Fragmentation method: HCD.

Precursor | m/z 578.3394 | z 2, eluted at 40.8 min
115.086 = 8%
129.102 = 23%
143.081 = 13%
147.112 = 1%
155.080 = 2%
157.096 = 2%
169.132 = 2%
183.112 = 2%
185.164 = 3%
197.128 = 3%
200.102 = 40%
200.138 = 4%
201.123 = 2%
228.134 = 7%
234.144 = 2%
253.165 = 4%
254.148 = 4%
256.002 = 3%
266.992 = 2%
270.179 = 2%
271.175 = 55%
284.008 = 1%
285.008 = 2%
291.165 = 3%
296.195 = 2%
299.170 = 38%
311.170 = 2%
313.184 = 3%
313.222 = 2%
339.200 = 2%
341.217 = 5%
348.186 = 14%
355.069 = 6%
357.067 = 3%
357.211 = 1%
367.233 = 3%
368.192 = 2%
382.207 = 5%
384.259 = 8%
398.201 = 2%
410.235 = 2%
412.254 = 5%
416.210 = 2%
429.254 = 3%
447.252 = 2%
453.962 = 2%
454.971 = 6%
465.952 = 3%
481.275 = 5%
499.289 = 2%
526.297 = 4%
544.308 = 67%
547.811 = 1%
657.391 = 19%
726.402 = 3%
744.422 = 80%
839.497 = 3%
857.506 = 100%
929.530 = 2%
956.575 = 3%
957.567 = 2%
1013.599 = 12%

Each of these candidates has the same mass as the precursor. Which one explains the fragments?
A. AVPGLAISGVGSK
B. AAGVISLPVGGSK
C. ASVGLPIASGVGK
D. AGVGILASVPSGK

AAGVISLPVGGSK, choice B.

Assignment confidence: 99%
Fragment matches: {"115.086": "a2", "129.102": "y1-H2O", "143.081": "b2", "147.112": "y1", "157.096": "internal GV", "169.132": "internal PV-CO", "183.112": "internal IS-H2O", "197.128": "internal PV", "200.102": "b3", "201.123": "internal IS", "228.134": "internal AGV", "234.144": "y2", "254.148": "internal PVG", "270.179": "internal GVI", "271.175": "a4", "291.165": "y3", "299.170": "b4", "311.170": "internal PVGG", "341.217": "internal AGVI", "348.186": "y4", "357.211": "internal GVIS", "367.233": "internal LPVG", "384.259": "a5", "398.201": "internal PVGGS", "412.254": "b5", "429.254": "y9^2", "447.252": "y5", "481.275": "b6-H2O", "499.289": "b6", "526.297": "y6-H2O", "544.308": "y6", "657.391": "y7", "744.422": "y8", "839.497": "y9-H2O", "857.506": "y9", "956.575": "y10", "1013.599": "y11"}